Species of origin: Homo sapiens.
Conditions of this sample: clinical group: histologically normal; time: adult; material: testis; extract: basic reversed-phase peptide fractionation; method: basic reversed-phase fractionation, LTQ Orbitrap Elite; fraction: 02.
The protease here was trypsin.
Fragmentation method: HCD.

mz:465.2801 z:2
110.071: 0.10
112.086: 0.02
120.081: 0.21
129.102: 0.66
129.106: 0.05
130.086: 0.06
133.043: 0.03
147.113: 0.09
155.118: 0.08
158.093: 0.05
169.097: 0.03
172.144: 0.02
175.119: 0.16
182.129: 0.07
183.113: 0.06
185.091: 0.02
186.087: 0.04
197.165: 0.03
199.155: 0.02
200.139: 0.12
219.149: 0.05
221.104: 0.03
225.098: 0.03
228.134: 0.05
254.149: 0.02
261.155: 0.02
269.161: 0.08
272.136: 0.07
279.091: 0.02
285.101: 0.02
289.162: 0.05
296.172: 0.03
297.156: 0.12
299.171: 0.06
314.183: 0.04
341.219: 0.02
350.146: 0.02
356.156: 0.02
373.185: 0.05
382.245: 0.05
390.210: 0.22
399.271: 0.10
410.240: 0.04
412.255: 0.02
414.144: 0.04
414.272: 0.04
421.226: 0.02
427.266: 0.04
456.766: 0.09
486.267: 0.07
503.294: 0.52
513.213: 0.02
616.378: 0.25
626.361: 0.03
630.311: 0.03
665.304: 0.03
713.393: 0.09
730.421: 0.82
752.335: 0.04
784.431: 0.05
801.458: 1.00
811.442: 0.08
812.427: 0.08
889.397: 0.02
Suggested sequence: KANILTNR [0.99]
Modified residues: none
Chemical formula: C39H72N14O12
Calculated monoisotopic mass: 928.5454 Da
Precursor error: +0.3 ppm
Intensity explained: 66%
Backbone bonds with an ion: 7 of 7
Source protein: Mid1-interacting protein 1 (MID1IP1, Q9NPA3)
Protein's organism: Homo sapiens
Observed mass: 928.546 Da
Stretches of unproven order: none
Fragment ions: 175.12: y1, 289.16: y2, 390.21: y3, 503.29: y4, 616.38: y5, 730.42: y6, 801.46: y7, 200.14: b2, 314.18: b3, 427.27: b4, 158.09: y1-NH3, 272.14: y2-NH3, 373.19: y3-NH3, 486.27: y4-NH3, 713.39: y6-NH3, 784.43: y7-NH3, 182.13: b2-H2O, 183.11: b2-NH3, 296.17: b3-H2O, 297.16: b3-NH3, 410.24: b4-NH3, 172.14: a2, 399.27: a4, 456.77: prec-NH3(2+), 186.09: AN internal, 228.13: NI internal, 299.17: ANI internal, 341.22: NIL internal, 412.26: ANIL internal, 112.09: imm. R-NH3